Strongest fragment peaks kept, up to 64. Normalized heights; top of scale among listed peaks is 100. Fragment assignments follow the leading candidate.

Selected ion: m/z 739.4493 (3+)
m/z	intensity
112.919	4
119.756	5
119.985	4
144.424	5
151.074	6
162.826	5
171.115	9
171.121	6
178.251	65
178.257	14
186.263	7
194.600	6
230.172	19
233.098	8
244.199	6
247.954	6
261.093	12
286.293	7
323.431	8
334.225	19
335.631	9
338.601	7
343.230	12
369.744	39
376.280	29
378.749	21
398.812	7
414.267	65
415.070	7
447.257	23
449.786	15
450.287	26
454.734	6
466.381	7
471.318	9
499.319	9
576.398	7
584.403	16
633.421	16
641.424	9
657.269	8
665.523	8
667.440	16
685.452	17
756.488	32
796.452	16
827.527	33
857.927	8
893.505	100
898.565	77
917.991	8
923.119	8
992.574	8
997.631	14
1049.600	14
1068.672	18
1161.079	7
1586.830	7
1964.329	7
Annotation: 171.115: internal AV | 230.172: whole tag | 233.098: internal PM[Dioxidation]-CO | 261.093: internal PM[Dioxidation] | 376.280: y1 | 447.257: y6++ | 471.318: b3 | 576.398: y3 | 584.403: b4 | 633.421: y4 | 667.440: b5-H2O | 685.452: b5 | 756.488: b6 | 796.452: y5 | 827.527: b7 | 893.505: y6 | 898.565: b8 | 992.574: y7 | 997.631: b9 | 1049.600: y8 | 1068.672: b10
Peptide: [TMT6plex]-IGALTAAAVAVGVPM[Dioxidation]GSLK[TMT6plex] (prob. 0.90)
Formula: C93[13C]8H176N22[15N]2O28S | Error: +11.0 ppm | Bond coverage: 15 of 18 | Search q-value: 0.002 | Species: Desulfitobacterium hafniense | Order not fixed by the main ion series: I1-A3, S17-L18

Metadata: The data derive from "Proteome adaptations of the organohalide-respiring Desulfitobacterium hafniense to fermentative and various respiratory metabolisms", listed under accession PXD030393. Taxon: Desulfitobacterium hafniense DCB-2. Enzymatic digestion was performed using trypsin. Acquisition details: instrument Orbitrap Fusion Lumos, fragmentation HCD.